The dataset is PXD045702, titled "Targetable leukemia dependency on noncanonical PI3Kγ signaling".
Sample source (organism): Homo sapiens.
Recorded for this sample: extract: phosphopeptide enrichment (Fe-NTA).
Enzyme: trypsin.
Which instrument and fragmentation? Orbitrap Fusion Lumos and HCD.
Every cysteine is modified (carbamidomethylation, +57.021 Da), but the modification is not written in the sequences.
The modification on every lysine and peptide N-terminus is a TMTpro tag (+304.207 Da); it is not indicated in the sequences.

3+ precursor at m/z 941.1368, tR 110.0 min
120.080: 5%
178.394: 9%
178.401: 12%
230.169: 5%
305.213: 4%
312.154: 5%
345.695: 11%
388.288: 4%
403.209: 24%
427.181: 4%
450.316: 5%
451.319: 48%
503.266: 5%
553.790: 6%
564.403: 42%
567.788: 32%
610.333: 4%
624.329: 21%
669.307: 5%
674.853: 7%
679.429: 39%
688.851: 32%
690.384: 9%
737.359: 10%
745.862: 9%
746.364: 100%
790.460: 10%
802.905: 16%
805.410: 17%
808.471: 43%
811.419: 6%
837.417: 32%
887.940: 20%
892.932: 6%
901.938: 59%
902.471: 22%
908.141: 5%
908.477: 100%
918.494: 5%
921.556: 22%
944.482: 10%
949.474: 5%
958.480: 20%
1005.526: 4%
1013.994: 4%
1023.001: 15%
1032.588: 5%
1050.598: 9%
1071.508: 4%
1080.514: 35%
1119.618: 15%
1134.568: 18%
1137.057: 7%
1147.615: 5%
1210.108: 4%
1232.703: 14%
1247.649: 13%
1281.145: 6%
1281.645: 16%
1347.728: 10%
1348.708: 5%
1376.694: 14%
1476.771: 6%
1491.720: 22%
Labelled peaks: 451.32 y1+ +K, 564.40 y2+ +L, 679.43 y3+ +D, 808.47 y4+ +E, 921.56 y5+ +L, 1050.60 y6+ +E, 690.38 b3+ +RND, 345.70 b3++, 805.41 b4+ +D, 403.21 b4++, 918.49 b5+ +I, 1005.53 b6+ +S, 503.27 b6++, 1134.57 b7+ +E, 567.79 b7++, 1247.65 b8+ +L, 624.33 b8++, 1376.69 b9+ +E, 688.85 b9++, 1491.72 b10+ +D, 746.36 b10++, 802.91 b11++ +L, 790.46 y4-H2O+, 1032.59 y6-H2O+, 1119.62 y7-H3PO4+, 1232.70 y8-H3PO4+, 1347.73 y9-H3PO4+, 1476.77 y10-H3PO4+, 737.36 b10-H2O++, 837.42 b12-H3PO4++, 901.94 b13-H3PO4++, 958.48 b14-H3PO4++, 1023.00 b15-H3PO4++, 1080.51 b16-H3PO4++, 1137.06 b17-H3PO4++, 908.48 precursor-H3PO4+++, 305.21 cleaved tag
Potential peptides:
- RNDDISELEDLS(ph)ELEDLK (0.99)
Mods: phosphorylation on S12 | Chemical formula: C104[13C]14H196N25[15N]4O47P | Error: -1.5 ppm | Backbone bonds with an ion: 15 of 17 | From protein: SWI/SNF-related matrix-associated actin-dependent regulator of chromatin subfamily A containing DEAD/H box 1 (SMARCAD1, Q9H4L7) | Species: Homo sapiens | Stretches of unproven order: R1-D3